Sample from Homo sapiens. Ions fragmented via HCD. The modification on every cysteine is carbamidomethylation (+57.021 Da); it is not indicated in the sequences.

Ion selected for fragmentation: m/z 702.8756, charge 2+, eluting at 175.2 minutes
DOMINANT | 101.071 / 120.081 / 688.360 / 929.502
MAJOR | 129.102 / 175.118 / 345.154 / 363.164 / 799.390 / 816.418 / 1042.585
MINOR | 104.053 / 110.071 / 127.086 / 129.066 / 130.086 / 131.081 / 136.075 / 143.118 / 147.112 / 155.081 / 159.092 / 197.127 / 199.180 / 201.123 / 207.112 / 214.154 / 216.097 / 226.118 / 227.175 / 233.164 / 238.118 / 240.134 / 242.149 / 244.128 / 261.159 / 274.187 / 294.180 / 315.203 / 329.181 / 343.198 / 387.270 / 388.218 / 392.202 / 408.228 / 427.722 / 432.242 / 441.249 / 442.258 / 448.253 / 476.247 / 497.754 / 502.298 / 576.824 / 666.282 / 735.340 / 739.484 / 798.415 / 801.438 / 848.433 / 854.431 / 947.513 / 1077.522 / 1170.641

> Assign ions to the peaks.
101.071 immonium Q; 120.081 immonium F; 175.118 y1; 199.180 int(IL-CO); 207.112 a2; 214.154 int(QI-CO); 216.097 int(SQ); 227.175 int(IL); 242.149 int(QI); 274.187 y2; 329.181 int(SQI); 345.154 b3-H2O; 363.164 b3; 387.270 y3; 448.253 a4; 476.247 b4; 502.298 y4; 576.824 y10-H2O^2; 688.360 y6; 798.415 y7-H2O; 799.390 y7-NH3; 816.418 y7; 929.502 y8; 1042.585 y9; 1170.641 y10

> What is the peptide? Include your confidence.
{"FSQILQGEDIVR": "secure"}

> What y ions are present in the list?
y1, y2, y3, y4, y6, y7, y8, y9 and y10.

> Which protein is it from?
Apoptosis inhibitor 5 (API5, Q9BZZ5), residues 137 to 148.

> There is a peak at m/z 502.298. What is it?
The peak at m/z 502.298 is y4: the last 4 residues (DIVR), charge 1+.

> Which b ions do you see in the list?
b3 and b4.